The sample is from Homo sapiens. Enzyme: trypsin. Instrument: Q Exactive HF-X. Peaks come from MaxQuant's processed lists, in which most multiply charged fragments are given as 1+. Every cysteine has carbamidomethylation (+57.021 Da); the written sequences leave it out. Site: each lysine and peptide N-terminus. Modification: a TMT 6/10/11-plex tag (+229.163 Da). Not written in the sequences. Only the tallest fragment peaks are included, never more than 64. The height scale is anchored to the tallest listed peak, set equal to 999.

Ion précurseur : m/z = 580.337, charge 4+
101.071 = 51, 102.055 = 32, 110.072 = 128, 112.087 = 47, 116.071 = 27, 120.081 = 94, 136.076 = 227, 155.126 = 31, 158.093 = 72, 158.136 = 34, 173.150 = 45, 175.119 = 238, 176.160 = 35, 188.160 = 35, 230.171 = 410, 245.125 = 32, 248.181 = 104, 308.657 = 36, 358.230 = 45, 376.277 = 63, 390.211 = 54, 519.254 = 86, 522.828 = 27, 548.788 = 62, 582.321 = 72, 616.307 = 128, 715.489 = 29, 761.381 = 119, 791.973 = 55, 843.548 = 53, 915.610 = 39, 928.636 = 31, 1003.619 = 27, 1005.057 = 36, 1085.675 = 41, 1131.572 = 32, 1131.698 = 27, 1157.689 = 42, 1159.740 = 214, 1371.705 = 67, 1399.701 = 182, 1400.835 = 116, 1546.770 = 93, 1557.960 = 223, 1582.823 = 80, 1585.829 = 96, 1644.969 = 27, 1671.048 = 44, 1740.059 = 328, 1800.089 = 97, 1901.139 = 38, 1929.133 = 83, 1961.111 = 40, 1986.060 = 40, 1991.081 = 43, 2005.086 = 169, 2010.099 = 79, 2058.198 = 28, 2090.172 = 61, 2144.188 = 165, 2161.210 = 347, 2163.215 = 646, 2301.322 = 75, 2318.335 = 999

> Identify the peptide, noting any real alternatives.
QKQIEKDLEEQSR
Posterior probability: 0.99

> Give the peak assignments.
101.071: imm. Q
102.055: imm. E
112.087: imm. R-NH3
158.093: y1-NH3
175.119: y1
230.171: whole tag
245.125: y2-NH3
358.230: b1
390.211: y3
519.254: y4
715.489: b2
761.381: y6
843.548: b3
1085.675: b5
1557.960: b7
1585.829: y11-H2O
1671.048: b8
1800.089: b9
1901.139: a10
1929.133: b10
1961.111: y12
2318.335: precursor